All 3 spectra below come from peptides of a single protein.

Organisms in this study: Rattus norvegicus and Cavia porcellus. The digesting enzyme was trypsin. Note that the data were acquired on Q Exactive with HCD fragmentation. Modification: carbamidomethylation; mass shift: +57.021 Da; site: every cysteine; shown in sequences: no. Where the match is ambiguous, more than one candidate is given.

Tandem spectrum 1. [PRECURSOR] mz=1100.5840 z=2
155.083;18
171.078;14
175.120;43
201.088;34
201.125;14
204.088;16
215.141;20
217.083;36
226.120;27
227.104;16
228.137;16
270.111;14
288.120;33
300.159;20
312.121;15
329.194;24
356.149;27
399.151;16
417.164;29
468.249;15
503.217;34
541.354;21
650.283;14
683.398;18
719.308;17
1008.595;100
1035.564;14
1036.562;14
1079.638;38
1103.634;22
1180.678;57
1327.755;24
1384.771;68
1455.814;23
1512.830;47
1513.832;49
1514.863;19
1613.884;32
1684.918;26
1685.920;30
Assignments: 175.120 y1, 329.194 y3, 541.354 y5, 1008.595 y9, 1079.638 y10, 1180.678 y11, 1327.755 y12, 1384.771 y13, 1455.814 y14, 1512.830 y15, 1613.884 y16, 1684.918 y17, 217.083 b2, 288.120 b3, 417.164 b4, 270.111 b3-18, 399.151 b4-18, 155.083 int(GP), 201.088 int(EA), 226.120 int(PQ), 300.159 int(AEV), 468.249 int(PQIE), 1513.832 y15 13C, 1685.920 y17 13C
Likeliest peptide: SEAEVATGAGFTAPQIELVGPR
Match confidence: 0.99

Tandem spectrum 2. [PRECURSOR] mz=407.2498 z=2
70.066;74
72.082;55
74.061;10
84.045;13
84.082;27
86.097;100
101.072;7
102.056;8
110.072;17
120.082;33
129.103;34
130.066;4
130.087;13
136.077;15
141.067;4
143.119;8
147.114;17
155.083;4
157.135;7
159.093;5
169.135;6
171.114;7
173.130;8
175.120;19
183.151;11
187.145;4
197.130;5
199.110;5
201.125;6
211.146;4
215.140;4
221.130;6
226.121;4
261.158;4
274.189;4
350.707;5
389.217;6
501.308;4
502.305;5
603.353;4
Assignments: 147.114 y1, 261.158 y3, 389.217 y5, 502.305 y6, 603.353 y7, 350.707 y8^2, 211.146 b2, 129.103 y1-18, 130.087 y1-17, 183.151 a2, 143.119 int(LG-28), 171.114 int(LG), 187.145 int(TL-28), 197.130 int(TL-18), 199.110 int(PT), 215.140 int(TL), 70.066 imm(P), 74.061 imm(T), 84.082 imm(K-17), 86.097 imm(L/I)
Likeliest peptide: LPTLGAGGK
Match confidence: 0.99

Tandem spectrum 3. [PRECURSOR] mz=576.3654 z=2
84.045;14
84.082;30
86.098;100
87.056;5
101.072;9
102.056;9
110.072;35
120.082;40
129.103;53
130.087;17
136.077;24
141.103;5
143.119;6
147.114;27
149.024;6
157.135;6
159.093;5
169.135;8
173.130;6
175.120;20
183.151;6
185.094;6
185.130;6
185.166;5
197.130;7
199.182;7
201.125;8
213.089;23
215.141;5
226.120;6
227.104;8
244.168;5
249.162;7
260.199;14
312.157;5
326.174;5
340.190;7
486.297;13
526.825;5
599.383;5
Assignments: 147.114 y1, 260.199 y2, 486.297 y4, 599.383 y5, 526.825 y9^2, 197.130 b2, 312.157 b3, 129.103 y1-18, 130.087 y1-17, 169.135 a2, 326.174 int(PDI), 340.190 int(LPE), 84.045 imm(E-18), 84.082 imm(K-17), 86.098 imm(L/I), 102.056 imm(E)
Likeliest peptide: VPDIKLPEIK
Match confidence: 0.99

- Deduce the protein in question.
  Periaxin (Prx, Q63425, Rattus norvegicus).

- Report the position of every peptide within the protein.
  SEAEVATGAGFTAPQIELVGPR (219-240), VPDIKLPEIK (671-680), LPTLGAGGK (1175-1183).

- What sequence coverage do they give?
  3% of the sequence (41 out of 1383 residues).